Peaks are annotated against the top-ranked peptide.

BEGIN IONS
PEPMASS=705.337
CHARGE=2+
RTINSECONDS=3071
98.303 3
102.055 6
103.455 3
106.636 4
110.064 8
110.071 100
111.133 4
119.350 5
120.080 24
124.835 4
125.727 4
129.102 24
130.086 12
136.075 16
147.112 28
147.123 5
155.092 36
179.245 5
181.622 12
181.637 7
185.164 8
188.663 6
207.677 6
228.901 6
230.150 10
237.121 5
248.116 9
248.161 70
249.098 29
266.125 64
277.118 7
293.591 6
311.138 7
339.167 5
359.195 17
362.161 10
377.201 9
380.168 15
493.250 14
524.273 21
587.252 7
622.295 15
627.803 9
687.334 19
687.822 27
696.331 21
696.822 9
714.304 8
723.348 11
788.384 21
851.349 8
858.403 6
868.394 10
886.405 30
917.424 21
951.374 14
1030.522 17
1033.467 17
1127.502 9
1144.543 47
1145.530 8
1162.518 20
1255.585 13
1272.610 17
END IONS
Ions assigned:
y1: 147.11
y2: 248.16
y3: 377.20
y4: 524.27
y5: 687.33
y6: 788.38
y7: 917.42
y9: 1144.54
y10: 1272.61
b2: 266.13
b3: 380.17
b4: 493.25
b5: 622.30
b6: 723.35
b7: 886.41
b8: 1033.47
b9: 1162.52
y1-H2O: 129.10
y1-NH3: 130.09
y2-H2O: 230.15
y3-H2O: 359.20
y10-NH3: 1255.59
y10-H2O^2: 627.80
b2-H2O: 248.12
b2-NH3: 249.10
b3-H2O: 362.16
b7-H2O: 868.39
prec-H2O^2: 696.33
prec-NH3^2: 696.82
int. FE: 277.12
int. YF: 311.14
imm(E): 102.06
imm(H): 110.07
imm(F): 120.08
imm(Y): 136.08
First choice: HQNLETYFETK
Estimated probability: 99%
Alternatives: n/a
Molecular formula: C63H92N16O21; Backbone bonds with an ion: 10 of 10; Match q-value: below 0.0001

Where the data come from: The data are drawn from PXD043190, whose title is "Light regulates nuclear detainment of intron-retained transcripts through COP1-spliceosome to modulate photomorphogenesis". The sample under study is from Arabidopsis thaliana. Sample conditions: genotype: DCS2 overexpression (YFP tag); treatment: immunoprecipitation bait DCS2 (YFP tag). Proteins were proteolysed with trypsin. Fragment spectra were generated by HCD and measured on Orbitrap Fusion.